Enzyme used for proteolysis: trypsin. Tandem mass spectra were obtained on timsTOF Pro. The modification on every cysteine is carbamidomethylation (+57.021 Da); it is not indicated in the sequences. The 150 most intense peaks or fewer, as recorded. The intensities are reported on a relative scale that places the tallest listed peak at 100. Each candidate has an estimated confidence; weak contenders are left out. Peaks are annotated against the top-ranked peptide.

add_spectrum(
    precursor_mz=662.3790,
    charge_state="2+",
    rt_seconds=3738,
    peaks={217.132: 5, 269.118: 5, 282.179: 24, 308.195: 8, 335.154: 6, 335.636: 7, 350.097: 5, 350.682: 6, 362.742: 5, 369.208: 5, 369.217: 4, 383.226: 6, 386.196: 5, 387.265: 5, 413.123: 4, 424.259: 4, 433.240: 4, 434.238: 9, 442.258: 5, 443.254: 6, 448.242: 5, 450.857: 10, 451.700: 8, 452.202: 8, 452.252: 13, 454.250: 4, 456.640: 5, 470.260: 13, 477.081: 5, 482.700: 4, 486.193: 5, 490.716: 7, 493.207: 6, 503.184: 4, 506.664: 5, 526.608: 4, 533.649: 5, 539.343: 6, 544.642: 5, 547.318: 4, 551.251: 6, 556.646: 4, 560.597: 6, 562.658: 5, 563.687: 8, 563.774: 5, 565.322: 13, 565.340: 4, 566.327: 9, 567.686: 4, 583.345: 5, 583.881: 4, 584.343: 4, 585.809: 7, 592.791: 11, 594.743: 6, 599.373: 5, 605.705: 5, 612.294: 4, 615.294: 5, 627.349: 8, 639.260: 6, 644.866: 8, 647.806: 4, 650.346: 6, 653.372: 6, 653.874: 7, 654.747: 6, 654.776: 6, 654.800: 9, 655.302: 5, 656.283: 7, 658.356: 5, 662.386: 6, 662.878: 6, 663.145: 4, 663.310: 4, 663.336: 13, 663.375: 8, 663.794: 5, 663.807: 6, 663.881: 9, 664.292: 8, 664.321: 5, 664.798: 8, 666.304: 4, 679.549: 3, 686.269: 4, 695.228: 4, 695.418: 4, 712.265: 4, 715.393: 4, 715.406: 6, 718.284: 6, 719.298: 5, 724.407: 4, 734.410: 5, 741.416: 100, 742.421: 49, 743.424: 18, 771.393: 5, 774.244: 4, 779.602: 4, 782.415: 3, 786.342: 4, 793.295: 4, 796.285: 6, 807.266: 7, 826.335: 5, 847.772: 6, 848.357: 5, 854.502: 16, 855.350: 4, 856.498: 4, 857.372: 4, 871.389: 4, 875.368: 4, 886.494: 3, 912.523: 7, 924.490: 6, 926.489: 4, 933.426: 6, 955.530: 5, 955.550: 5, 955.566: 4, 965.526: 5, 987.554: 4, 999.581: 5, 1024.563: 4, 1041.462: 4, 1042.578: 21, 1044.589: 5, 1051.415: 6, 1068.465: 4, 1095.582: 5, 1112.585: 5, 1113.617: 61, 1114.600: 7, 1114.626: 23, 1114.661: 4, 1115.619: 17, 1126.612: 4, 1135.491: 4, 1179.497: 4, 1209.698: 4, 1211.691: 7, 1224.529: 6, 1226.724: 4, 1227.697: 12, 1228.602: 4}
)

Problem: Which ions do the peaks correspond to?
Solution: 282.179 b3, 369.217 b4, 452.252 b5-H2O, 470.260 b5, 565.322 b6-H2O, 566.327 b6-H2O isotope, 583.345 b6, 627.349 y5-NH3, 653.372 precursor-H2O 2+, 653.874 precursor-NH3 2+, 724.407 y6-NH3, 741.416 y6, 742.421 y6 isotope, 743.424 y6 2nd isotope, 854.502 y7, 955.550 y8, 1024.563 y9-H2O, 1042.578 y9, 1113.617 y10, 1114.626 y10 isotope, 1226.724 y11

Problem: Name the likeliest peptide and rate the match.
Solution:
1. PIASTLPELVQR | 0.99

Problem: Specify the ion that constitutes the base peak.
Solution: m/z 741.416 is y6: the last 6 residues (PELVQR), charge 1+.

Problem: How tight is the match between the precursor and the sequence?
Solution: The theoretical m/z is 662.3852, which gives an error of -9.3 ppm.

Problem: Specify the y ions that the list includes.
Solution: y6, y7, y8, y9, y10 and y11.

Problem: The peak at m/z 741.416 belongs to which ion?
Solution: The ion at m/z 741.416 is y6, corresponding to the last 6 residues (PELVQR), charge 1+.